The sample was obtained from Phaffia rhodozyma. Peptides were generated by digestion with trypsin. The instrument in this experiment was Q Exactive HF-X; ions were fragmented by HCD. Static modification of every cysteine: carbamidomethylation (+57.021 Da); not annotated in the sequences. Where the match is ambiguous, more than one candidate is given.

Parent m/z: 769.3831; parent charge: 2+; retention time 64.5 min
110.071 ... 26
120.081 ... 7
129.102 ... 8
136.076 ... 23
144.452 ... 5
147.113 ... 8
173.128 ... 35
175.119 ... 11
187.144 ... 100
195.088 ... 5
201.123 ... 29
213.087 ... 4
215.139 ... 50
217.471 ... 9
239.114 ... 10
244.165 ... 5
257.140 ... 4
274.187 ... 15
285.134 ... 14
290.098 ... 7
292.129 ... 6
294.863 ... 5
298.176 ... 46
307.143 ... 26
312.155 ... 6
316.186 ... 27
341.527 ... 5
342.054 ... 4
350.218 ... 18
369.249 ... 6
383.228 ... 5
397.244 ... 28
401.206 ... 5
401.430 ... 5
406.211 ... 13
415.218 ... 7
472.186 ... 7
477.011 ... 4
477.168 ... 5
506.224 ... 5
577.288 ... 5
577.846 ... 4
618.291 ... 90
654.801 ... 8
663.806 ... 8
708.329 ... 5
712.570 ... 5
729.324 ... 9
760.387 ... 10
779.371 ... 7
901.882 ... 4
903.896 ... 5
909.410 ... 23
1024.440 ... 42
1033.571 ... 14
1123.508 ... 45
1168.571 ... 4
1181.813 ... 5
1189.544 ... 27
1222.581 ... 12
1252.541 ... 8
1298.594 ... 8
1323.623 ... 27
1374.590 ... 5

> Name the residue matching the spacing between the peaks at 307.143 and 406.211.
Peak-to-peak difference 99.068; matches valine (V), residue mass 99.068.

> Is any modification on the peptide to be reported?
No, none.

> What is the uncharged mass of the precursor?
It comes to 1536.752 Da, via (m/z − 1.00728) × 2.

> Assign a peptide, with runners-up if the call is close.
TITVVDYQPDVCK
Reliability: 99%
Alternative assignments: n/a

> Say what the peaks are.
147.11 = y1 | 307.14 = y2 | 406.21 = y3 | 618.29 = y5 | 909.41 = y7 | 1024.44 = y8 | 1123.51 = y9 | 1222.58 = y10 | 1323.62 = y11 | 215.14 = b2 | 316.19 = b3 | 129.10 = y1-H2O | 729.32 = y6-NH3 | 298.18 = b3-H2O | 397.24 = b4-H2O | 187.14 = a2 | 173.13 = internal TV-CO | 201.12 = internal TV | 213.09 = internal PD | 292.13 = internal YQ | 312.16 = internal PDV | 415.22 = internal TVVD | 472.19 = internal PDVC | 506.22 = internal VDYQ | 136.08 = immonium Y

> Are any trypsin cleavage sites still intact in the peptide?
Zero.

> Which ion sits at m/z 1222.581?
m/z 1222.581 is y10: the last 10 residues (VVDYQPDVCK), charge 1+.